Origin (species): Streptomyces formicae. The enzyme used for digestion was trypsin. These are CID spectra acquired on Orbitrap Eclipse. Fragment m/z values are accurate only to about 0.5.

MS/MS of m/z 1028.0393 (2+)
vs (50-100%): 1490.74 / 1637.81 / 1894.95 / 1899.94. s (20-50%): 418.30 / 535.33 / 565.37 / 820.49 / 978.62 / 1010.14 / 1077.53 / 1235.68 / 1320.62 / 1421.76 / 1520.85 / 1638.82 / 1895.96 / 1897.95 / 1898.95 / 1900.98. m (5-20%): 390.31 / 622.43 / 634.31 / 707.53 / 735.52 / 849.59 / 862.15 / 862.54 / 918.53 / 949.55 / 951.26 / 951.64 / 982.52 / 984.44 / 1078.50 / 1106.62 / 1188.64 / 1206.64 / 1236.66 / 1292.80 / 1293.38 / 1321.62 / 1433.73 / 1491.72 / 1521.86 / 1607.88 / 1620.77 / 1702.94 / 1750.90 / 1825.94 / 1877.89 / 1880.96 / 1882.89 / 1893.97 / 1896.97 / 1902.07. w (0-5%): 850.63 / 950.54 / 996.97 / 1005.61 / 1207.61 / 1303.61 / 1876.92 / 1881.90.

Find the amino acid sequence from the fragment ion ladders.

For the precursor at m/z 1028.0393 in charge state 2+, the neutral mass is 2054.064 Da.

For the y series, read from the C-terminus and start from water plus a proton (19.018):
y ion 535.33: +516.31 = a gap that this step does not resolve
y ion 634.31: +98.98 = V
y ion 820.49: +186.18 = W
y ion 949.55: +129.06 = E
y ion 1077.53: +127.98 = Q
y ion 1206.64: +129.11 = E
y ion 1320.62: +113.98 = N
y ion 1433.73: +113.11 = L/I
y ion 1490.74: +57.01 = G
y ion 1637.81: +147.07 = F
How far from the last y ion to MH+? 417.26 = L/I with the terminal +304.21

Starting from a proton (1.007), the b series reads from the N-terminus:
b1 418.30: +417.29 = L/I with the terminal +304.21
b2 565.37: +147.07 = F
b3 622.43: +57.06 = G
b4 735.52: +113.09 = L/I
b5 849.59: +114.07 = N
b6 978.62: +129.03 = E
b7 1106.62: +128.00 = Q
b8 1235.68: +129.06 = E
b9 1421.76: +186.08 = W
b10 1520.85: +99.09 = V
b11 1607.88: +87.03 = S
b13 1880.96: +273.08 = a gap, perhaps C(+57.02) + L/I, or S + W
MH+ minus water minus the last b ion: 156.10 = R

Together the steps give (tmtpro)-LFGLNEQEWVS[gap 273.08]R, with each open stretch written as its mass. Any L could be I.

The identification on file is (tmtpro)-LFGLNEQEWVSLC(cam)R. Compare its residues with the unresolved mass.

LC(cam) accounts for the 273.08 gap (calc. 273.115).
The whole peptide comes to 2054.058 Da, against 2054.064 measured.

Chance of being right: 0.99
Assignments:
535.33 y4
634.31 y5 +V
820.49 y6 +W
949.55 y7 +E
1077.53 y8 +Q
1206.64 y9 +E
1320.62 y10 +N
1433.73 y11 +L
1490.74 y12 +G
1637.81 y13 +F
418.30 b1 +(tmtpro)-L
565.37 b2 +F
622.43 b3 +G
735.52 b4 +L
849.59 b5 +N
978.62 b6 +E
1106.62 b7 +Q
1235.68 b8 +E
1421.76 b9 +W
1520.85 b10 +V
1607.88 b11 +S
1880.96 b13 +LC(cam)
1188.64 y9-H2O
1303.61 y10-NH3
1620.77 y13-NH3
1702.94 b12-H2O
390.31 a1
707.53 a4
850.63 b5 iso1
1078.50 y8 iso1
1207.61 y9 iso1
1236.66 b8 iso1
1321.62 y10 iso1
1491.72 y12 iso1
1521.86 b10 iso1
1638.82 y13 iso1
1881.90 b13 iso1